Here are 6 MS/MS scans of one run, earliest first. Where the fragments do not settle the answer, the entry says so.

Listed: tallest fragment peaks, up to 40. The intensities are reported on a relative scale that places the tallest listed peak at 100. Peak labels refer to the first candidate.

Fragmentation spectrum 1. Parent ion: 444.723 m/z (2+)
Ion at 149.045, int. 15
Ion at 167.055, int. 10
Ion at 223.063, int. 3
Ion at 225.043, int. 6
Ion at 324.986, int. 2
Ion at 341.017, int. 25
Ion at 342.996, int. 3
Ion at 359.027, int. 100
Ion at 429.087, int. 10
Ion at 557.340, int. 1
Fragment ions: 557.340 y5
Putative peptide: SEDPATIR
Estimated confidence: 0.60
Other candidates: something unlisted (prob. 0.40)

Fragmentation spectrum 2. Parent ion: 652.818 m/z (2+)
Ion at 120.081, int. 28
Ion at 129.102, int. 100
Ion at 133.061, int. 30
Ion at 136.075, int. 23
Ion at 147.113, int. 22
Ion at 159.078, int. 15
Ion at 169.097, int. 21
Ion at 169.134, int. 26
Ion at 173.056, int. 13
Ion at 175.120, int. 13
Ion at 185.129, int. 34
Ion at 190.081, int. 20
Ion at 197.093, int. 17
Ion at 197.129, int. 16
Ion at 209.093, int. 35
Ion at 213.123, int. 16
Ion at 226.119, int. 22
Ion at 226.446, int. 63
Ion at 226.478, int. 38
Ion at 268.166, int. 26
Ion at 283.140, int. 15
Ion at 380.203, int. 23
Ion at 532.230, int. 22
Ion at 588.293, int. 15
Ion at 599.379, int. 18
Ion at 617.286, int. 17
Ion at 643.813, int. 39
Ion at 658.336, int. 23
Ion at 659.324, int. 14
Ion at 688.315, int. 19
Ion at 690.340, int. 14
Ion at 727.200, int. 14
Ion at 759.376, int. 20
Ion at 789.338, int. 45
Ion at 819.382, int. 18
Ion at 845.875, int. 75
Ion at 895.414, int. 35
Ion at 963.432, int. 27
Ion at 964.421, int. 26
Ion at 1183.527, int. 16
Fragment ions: no ion series assigned
Putative peptide: no peptide assigned

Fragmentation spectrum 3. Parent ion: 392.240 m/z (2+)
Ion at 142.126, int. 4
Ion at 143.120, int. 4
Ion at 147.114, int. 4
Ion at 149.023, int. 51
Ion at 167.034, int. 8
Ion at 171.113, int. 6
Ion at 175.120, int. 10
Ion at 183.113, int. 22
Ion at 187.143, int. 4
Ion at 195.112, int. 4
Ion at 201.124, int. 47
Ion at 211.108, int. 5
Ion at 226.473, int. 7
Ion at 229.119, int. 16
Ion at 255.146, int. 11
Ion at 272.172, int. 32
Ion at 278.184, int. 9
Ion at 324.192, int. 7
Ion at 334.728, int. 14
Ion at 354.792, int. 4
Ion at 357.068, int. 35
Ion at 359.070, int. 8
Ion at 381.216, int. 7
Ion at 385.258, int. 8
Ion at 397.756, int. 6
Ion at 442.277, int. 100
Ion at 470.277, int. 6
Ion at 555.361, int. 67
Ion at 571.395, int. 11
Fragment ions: 175.120 y1, 272.172 y2, 385.258 y3, 442.277 y4, 555.361 y5, 278.184 y5^2, 229.119 b2, 255.146 y2-17, 211.108 b2-18, 324.192 b3-18, 381.216 b4-18, 201.124 a2, 143.120 int(LG-28), 171.113 int(LG)
Putative peptide: EVLGLPR
Estimated confidence: 0.90
Explained intensity: 64% | Residues whose order the peaks leave open: E1-V2

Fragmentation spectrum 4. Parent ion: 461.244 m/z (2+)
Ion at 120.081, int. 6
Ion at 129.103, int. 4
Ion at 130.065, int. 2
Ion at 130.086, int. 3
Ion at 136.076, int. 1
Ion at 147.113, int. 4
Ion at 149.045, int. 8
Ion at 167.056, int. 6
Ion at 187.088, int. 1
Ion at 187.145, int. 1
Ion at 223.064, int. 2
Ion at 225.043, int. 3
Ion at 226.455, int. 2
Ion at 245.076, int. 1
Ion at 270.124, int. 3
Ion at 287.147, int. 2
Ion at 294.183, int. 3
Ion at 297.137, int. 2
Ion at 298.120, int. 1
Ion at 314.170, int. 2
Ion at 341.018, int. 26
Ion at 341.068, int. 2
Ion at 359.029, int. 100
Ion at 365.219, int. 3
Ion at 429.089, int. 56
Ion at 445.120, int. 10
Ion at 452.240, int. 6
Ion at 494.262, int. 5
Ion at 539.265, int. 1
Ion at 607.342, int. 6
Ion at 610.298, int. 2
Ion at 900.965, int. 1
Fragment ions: 147.113 y1, 294.183 y2, 365.219 y3, 494.262 y4, 607.342 y5, 129.103 y1-18, 130.086 y1-17, 297.137 b2-18, 298.120 b2-17, 539.265 b4-18, 610.298 b5-18, 452.240 precursor-18^2, 120.081 immonium F
Putative peptide: QWLEAFK
Estimated confidence: 0.95
Explained intensity: 16% | Residues whose order the peaks leave open: Q1-W2

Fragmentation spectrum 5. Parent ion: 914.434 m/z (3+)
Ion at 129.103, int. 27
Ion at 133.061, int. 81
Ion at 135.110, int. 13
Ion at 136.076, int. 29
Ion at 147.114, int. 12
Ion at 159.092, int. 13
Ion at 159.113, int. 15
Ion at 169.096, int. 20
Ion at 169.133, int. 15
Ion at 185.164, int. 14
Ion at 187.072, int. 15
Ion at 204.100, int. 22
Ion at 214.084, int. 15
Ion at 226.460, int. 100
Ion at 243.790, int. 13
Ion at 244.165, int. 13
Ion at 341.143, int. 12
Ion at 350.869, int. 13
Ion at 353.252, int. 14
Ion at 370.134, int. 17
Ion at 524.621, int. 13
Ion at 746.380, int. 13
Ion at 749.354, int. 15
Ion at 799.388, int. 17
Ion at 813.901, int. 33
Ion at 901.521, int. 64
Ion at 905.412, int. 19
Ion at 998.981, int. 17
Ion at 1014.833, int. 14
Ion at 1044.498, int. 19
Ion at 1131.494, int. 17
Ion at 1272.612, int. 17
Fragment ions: no ion series assigned
Putative peptide: no reliable match

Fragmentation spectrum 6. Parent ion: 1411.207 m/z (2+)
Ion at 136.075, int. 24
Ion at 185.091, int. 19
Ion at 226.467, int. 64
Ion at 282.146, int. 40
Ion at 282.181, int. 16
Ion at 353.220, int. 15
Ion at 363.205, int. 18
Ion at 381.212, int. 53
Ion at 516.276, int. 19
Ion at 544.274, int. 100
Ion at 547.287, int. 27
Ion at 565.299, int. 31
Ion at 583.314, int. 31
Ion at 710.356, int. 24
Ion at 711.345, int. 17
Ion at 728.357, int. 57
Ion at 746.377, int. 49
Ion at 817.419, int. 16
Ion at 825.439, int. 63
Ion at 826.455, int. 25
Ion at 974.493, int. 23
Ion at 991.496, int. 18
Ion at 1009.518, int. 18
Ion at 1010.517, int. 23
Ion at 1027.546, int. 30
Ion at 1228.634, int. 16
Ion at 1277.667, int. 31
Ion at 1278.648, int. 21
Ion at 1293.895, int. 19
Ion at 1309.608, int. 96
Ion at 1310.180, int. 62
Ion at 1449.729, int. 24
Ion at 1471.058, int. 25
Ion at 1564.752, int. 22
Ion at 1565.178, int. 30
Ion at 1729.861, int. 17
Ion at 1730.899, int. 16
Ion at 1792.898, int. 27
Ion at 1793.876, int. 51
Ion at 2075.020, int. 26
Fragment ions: no ion series assigned
Putative peptide: none found

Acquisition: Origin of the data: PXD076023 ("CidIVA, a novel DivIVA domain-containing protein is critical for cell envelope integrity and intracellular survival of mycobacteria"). The study examines the function of DivIVA-domain proteins of Mycobacterium smegmatis, here the interaction partners of Msm5083 in lipid biogenesis. Anti-FLAG immunoprecipitates from a strain expressing 3XFLAG-tagged Msm5083 and from a control strain carrying the empty 3XFLAG vector, both grown 12 h, were compared in four biological replicates each. FLAG immunoprecipitation from cell lysates; reduction with TCEP, alkylation with iodoacetamide, trypsin digestion 16 h at 37 °C, C18 cleanup; LC-MS/MS on Orbitrap, Proteome Discoverer results. Sample details: organism: Mycobacterium smegmatis; material: cell lysate immunoprecipitate; treatment: anti-FLAG pull-down; time: 12 h growth. Enzymatic digestion was performed using trypsin. These are HCD spectra acquired on orbitrap.